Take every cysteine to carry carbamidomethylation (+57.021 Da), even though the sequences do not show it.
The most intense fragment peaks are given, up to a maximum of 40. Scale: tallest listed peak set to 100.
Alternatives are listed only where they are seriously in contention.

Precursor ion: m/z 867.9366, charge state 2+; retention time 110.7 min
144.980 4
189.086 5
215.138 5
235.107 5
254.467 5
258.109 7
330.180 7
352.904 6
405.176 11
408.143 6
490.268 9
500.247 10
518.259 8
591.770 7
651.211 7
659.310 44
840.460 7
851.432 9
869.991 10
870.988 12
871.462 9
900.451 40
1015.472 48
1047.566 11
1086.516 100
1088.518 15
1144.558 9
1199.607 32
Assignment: STSFLIADGALPSNEGR
Certainty: 90%
Molecular formula: C74H119N21O27
Mass error: +0.1 ppm
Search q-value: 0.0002
Protein: Alanine--tRNA ligase (alaS, P61698)
Measured neutral mass: 1733.859 Da
Residues the ladder does not order: S1-T2, S3-L5, G9-L11, P12-R17
Annotated peaks: 189.09 (b2), 235.11 (internal SF), 258.11 (b3-H2O), 405.18 (b4-H2O), 518.26 (b5-H2O), 659.31 (y6), 900.45 (y9), 1015.47 (y10), 1086.52 (y11), 1199.61 (y12)

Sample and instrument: Sample conditions: organism: Bdellovibrio bacteriovorus; material: cells; extract: whole cell extract; method: Q Exactive, HCD, 120 min gradient. The sample was digested using trypsin. These are HCD spectra.